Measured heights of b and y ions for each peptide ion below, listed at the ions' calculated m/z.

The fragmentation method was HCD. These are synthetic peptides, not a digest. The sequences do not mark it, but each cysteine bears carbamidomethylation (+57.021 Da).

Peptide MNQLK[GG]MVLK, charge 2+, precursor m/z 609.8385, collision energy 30
1087.63,3899 <y8> / 1072.56,700 <b8> / 973.59,6401 <y7> / 959.48,1200 <b7>
860.41,1100 <b6> / 845.53,9399 <y6> / 732.44,10000 <y5> / 729.37,800 <b5>
544.32,3401 <y8(2+)> / 490.31,5200 <y4> / 487.30,1300 <y7(2+)> / 487.23,1400 <b4>
423.27,400 <y6(2+)> / 374.15,5400 <b3> / 359.27,2200 <y3> / 260.20,5898 <y2>
246.09,4800 <b2> / 147.11,5601 <y1>

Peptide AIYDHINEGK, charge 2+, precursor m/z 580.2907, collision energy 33
1088.54,300 <y9> / 1013.47,500 <b9> / 975.45,10000 <y8> / 956.45,1000 <b8>
827.40,1000 <b7> / 812.39,5698 <y7> / 713.36,1300 <b6> / 697.36,6899 <y6>
600.28,2600 <b5> / 560.30,5098 <y5> / 544.77,2100 <y9(2+)> / 488.23,7300 <y8(2+)>
463.22,200 <b4> / 447.22,7202 <y4> / 414.21,200 <b7(2+)> / 406.70,2100 <y7(2+)>
357.18,300 <b6(2+)> / 349.19,3401 <y6(2+)> / 333.18,1100 <y3> / 204.13,6401 <y2>
185.13,4500 <b2> / 147.11,2600 <y1>

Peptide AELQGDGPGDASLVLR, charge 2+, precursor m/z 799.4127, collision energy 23
1423.71,500 <b15> / 1397.74,300 <y14> / 1310.62,900 <b14> / 1284.65,1400 <y13>
1211.55,400 <b13> / 1156.60,9399 <y12> / 1099.57,2300 <y11> / 1098.47,200 <b12>
1011.44,400 <b11> / 984.55,6699 <y10> / 940.40,600 <b10> / 927.53,4700 <y9>
830.47,400 <y8> / 825.37,300 <b9> / 773.45,700 <y7> / 763.89,500 <y15(2+)>
699.37,10000 <y14(2+)> / 671.30,1300 <b7> / 658.42,1899 <y6> / 642.83,6699 <y13(2+)>
614.28,2600 <b6> / 587.39,1400 <y5> / 578.80,300 <y12(2+)> / 500.36,600 <y4>
499.25,1000 <b5> / 492.78,200 <y10(2+)> / 464.27,200 <y9(2+)> / 442.23,2700 <b4>
387.27,1600 <y3> / 314.17,2100 <b3> / 288.20,2200 <y2> / 201.09,2200 <b2>
175.12,1200 <y1>

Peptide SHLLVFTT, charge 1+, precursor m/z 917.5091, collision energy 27
798.45,1700 <b7> / 697.40,3999 <b6> / 693.42,300 <y6> / 580.33,200 <y5>
550.33,10000 <b5> / 451.27,9502 <b4> / 368.18,200 <y3> / 338.18,8501 <b3>
225.10,3101 <b2>

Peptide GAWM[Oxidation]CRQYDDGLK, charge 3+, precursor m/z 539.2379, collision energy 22
838.39,200 <y7> / 744.32,10000 <y11(2+)> / 710.34,400 <y6> / 651.28,4600 <y10(2+)>
577.77,2800 <y9(2+)> / 547.27,400 <y5> / 535.22,200 <b8(2+)> / 497.75,500 <y8(2+)>
462.18,600 <b4> / 453.69,400 <b7(2+)> / 432.25,400 <y4> / 389.66,300 <b6(2+)>
317.22,400 <y3> / 315.15,600 <b3> / 147.11,500 <y1> / 129.07,1801 <b2>

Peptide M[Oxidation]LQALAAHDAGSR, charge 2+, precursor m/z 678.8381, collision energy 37
1209.63,700 <y12> / 1096.55,3501 <y11> / 968.49,8398 <y10> / 897.45,5898 <y9>
784.37,10000 <y8> / 713.33,5498 <y7> / 642.30,3799 <y6> / 505.24,2700 <y5>
460.22,2400 <b4> / 449.23,600 <y9(2+)> / 392.69,700 <y8(2+)> / 390.21,8599 <y4>
389.19,4500 <b3> / 357.17,1600 <y7(2+)> / 321.65,600 <y6(2+)> / 319.17,600 <y3>
261.13,3301 <b2> / 175.12,4500 <y1>

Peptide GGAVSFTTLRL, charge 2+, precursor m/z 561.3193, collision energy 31
990.54,100 <b10> / 936.55,800 <y8> / 837.48,10000 <y7> / 750.45,3701 <y6>
603.38,3101 <y5> / 502.33,1200 <y4> / 401.29,500 <y3> / 372.19,600 <b5>
288.20,400 <y2> / 285.16,1100 <b4> / 186.09,3501 <b3> / 132.10,600 <y1>
115.05,100 <b2>

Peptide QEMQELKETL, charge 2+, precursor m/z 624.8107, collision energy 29
1120.56,1000 <y9> / 1117.52,700 <b9> / 1016.47,1400 <b8> / 991.51,6201 <y8>
887.43,300 <b7> / 860.47,3701 <y7> / 732.41,6001 <y6> / 646.25,1200 <b5>
603.37,6299 <y5> / 559.26,2300 <b9(2+)> / 517.21,700 <b4> / 508.74,800 <b8(2+)>
496.26,1000 <y8(2+)> / 490.29,9800 <y4> / 389.15,7798 <b3> / 362.19,1100 <y3>
258.11,10000 <b2> / 233.15,7798 <y2> / 132.10,5698 <y1>

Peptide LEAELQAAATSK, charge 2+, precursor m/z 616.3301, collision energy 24
1118.57,900 <y11> / 998.52,100 <b10> / 989.53,10000 <y10> / 918.49,2700 <y9>
897.47,300 <b9> / 826.43,500 <b8> / 789.45,4099 <y8> / 755.39,500 <b7>
684.36,700 <b6> / 676.36,4399 <y7> / 559.79,500 <y11(2+)> / 556.30,1200 <b5>
548.30,3000 <y6> / 495.27,1300 <y10(2+)> / 477.27,1600 <y5> / 443.21,2400 <b4>
406.23,1500 <y4> / 395.23,400 <y8(2+)> / 335.19,1300 <y3> / 314.17,2700 <b3>
243.13,8701 <b2> / 234.14,600 <y2> / 147.11,200 <y1>

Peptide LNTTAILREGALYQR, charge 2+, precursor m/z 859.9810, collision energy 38
1544.84,1300 <b14> / 1416.78,1300 <b13> / 1289.73,200 <y11> / 1253.72,1801 <b12>
1140.64,1899 <b11> / 1105.61,400 <y9> / 1069.60,400 <b10> / 1012.58,600 <b9>
992.53,300 <y8> / 883.54,900 <b8> / 836.43,4299 <y7> / 803.44,800 <y14(2+)>
772.93,200 <b14(2+)> / 746.42,1100 <y13(2+)> / 707.38,5298 <y6> / 695.89,900 <y12(2+)>
650.36,700 <y5> / 645.37,1100 <y11(2+)> / 614.35,500 <b6> / 609.85,600 <y10(2+)>
579.32,1000 <y4> / 570.82,200 <b11(2+)> / 553.31,900 <y9(2+)> / 496.77,500 <y8(2+)>
466.24,2200 <y3> / 430.23,300 <b4> / 329.18,2100 <b3> / 303.18,1300 <y2>
228.13,6602 <b2> / 175.12,10000 <y1>

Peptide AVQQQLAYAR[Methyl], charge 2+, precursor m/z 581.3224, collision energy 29
991.53,5334 <y8> / 863.47,10000 <y7> / 739.41,111 <b7> / 735.41,7667 <y6>
668.37,555 <b6> / 607.36,7558 <y5> / 555.29,778 <b5> / 545.80,333 <y9(2+)>
496.27,1445 <y8(2+)> / 494.27,8226 <y4> / 427.23,778 <b4> / 423.24,5445 <y3>
368.21,111 <y6(2+)> / 299.17,2889 <b3> / 260.17,2111 <y2> / 189.13,1222 <y1>
171.11,3001 <b2>

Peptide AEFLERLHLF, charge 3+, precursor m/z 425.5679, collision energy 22
814.46,200 <y6> / 602.33,2800 <y9(2+)> / 537.81,10000 <y8(2+)> / 498.77,300 <b8(2+)>
464.27,1000 <y7(2+)> / 407.73,200 <y6(2+)> / 279.17,500 <y2> / 201.09,1801 <b2>
166.09,800 <y1>

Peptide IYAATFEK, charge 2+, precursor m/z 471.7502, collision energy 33
829.41,4500 <y7> / 667.34,2900 <b6> / 666.35,10000 <y6> / 595.31,2900 <y5>
524.27,2900 <y4> / 423.22,3899 <y3> / 348.19,400 <b3> / 277.15,2900 <b2>
276.16,2900 <y2> / 147.11,1500 <y1>

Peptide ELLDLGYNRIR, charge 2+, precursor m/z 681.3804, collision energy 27
1187.64,500 <b10> / 1119.63,100 <y9> / 1074.56,300 <b9> / 1006.54,300 <y8>
891.52,300 <y7> / 778.43,600 <y6> / 721.41,100 <y5> / 616.86,1801 <y10(2+)>
560.32,700 <y9(2+)> / 503.78,500 <y8(2+)> / 471.24,600 <b4> / 446.26,10000 <y7(2+)>
389.72,300 <y6(2+)> / 356.22,100 <b3> / 288.20,200 <y2> / 243.13,900 <b2>
175.12,1200 <y1>